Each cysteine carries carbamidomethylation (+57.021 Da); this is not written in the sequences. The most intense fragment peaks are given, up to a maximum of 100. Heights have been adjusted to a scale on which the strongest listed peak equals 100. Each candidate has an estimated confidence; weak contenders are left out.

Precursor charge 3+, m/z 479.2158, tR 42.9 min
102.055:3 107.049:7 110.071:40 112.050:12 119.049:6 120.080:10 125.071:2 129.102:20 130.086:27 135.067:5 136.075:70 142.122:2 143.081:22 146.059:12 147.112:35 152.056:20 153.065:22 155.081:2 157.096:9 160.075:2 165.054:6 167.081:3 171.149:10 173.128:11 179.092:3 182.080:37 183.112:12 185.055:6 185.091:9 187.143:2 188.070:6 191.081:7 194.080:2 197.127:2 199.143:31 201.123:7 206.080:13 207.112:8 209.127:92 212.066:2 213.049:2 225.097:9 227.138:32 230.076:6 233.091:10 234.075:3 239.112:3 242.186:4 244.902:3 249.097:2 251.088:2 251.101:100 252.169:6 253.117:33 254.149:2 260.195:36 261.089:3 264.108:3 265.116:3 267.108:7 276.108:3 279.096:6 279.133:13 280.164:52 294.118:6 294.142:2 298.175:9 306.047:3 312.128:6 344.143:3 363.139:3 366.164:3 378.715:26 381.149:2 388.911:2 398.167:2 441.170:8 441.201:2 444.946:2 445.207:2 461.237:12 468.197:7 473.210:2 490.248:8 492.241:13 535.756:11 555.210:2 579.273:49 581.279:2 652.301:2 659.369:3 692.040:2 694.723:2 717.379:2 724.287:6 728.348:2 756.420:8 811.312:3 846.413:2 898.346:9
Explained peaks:
E immonium	102.06
H immonium	110.07
y1-H2O	129.10
y1-NH3	130.09
Y immonium	136.08
y1	147.11
y2-H2O	242.19
a2	251.10
y2	260.20
b2-H2O	261.09
b2	279.10
SSH-H2O internal	294.12
SSH internal	312.13
IDD internal	344.14
HEN-H2O internal	363.14
HEN internal	381.15
SSHE internal	441.17
p-H2O³⁺	473.21
y4	490.25
y8²⁺	492.24
y9²⁺	535.76
y10²⁺	579.27
y6	717.38
y7	846.41
Assignment: DYSSHENIDDIK
Match confidence: 99%
Modified residues: none; Elemental formula: C60H90N16O25; Monoisotopic mass: 1434.6263 Da; Precursor error: -0.5 ppm; Bond coverage: 8 of 11; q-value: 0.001

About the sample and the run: This sample is of Brugia malayi origin. The sample: material: whole worms; time: adult female; treatment: PNGase F deglycosylation in 18O water; extract: total tryptic peptides (no enrichment). Digestion enzyme: trypsin. Instrument = Q Exactive; fragmentation = HCD.